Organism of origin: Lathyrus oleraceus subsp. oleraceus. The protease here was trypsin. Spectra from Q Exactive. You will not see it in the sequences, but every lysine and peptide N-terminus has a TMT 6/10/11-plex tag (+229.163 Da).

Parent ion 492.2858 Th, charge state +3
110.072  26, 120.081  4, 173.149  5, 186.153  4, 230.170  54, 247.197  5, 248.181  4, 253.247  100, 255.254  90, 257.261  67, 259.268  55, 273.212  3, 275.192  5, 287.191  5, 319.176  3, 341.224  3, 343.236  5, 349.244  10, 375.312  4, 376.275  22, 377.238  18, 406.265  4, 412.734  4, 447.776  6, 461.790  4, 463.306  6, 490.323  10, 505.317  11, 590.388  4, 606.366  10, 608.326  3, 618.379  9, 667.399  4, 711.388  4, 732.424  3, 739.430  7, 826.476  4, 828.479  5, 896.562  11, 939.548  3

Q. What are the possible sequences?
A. FIQNHTEK
Chance of being right: 99%

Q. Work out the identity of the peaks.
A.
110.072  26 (immonium H), 120.081  4 (immonium F), 173.149  5 (none), 186.153  4 (none), 230.170  54 (intact tag), 247.197  5 (none), 248.181  4 (none), 253.247  100 (none), 255.254  90 (none), 257.261  67 (none), 259.268  55 (none), 273.212  3 (none), 275.192  5 (none), 287.191  5 (none), 319.176  3 (none), 341.224  3 (none), 343.236  5 (none), 349.244  10 (a1), 375.312  4 (none), 376.275  22 (y1), 377.238  18 (b1), 406.265  4 (none), 412.734  4 (none), 447.776  6 (none), 461.790  4 (none), 463.306  6 (none), 490.323  10 (b2), 505.317  11 (y2), 590.388  4 (a3), 606.366  10 (y3), 608.326  3 (none), 618.379  9 (b3), 667.399  4 (none), 711.388  4 (none), 732.424  3 (b4), 739.430  7 (none), 826.476  4 (none), 828.479  5 (none), 896.562  11 (none), 939.548  3 (none)